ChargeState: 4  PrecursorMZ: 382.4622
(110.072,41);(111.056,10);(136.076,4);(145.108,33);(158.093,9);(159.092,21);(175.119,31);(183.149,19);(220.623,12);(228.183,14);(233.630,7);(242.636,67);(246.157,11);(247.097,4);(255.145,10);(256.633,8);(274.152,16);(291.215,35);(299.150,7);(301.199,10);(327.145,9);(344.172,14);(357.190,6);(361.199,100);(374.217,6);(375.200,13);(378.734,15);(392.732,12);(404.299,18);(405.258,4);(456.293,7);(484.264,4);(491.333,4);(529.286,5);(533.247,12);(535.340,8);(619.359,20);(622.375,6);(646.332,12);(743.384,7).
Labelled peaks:
361.199	y2
110.072	H immonium
145.108	cleaved tag
175.119	y1
159.092	W immonium
274.152	b1
344.172	y2-NH3
375.200	b2
646.332	y5
392.732	b4 2+
533.247	y4
246.157	a1
158.093	y1-NH3
256.633	b3 2+
743.384	y6
357.190	b2-H2O
484.264	a3
Best hit: [iTRAQ4plex]-ETHK[iTRAQ4plex]PLGDWR (high)
PTMs: an iTRAQ 4-plex tag on the N-terminus and an iTRAQ 4-plex tag on K4
Chemical formula: C63[13C]6H107N19[15N]2O18
Calculated mass: 1525.8245 Da
Error: -3.1 ppm
Matched intensity: 54%
Bonds covered: 8 of 9
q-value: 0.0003
Protein match: Delta-1-pyrroline-5-carboxylate dehydrogenase, mitochondrial (Aldh4a1, Q8CHT0)
Location: 548-557
Taxon: Mus musculus
Stretches of unproven order: G7-D8

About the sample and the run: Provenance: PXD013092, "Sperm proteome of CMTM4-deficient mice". Sample: Mus musculus. Sample conditions: material: sperm; itraq mix: Cmtm4 knockout and wild type. The digestion used trypsin. The mass spectrometer used for acquisition was Q Exactive.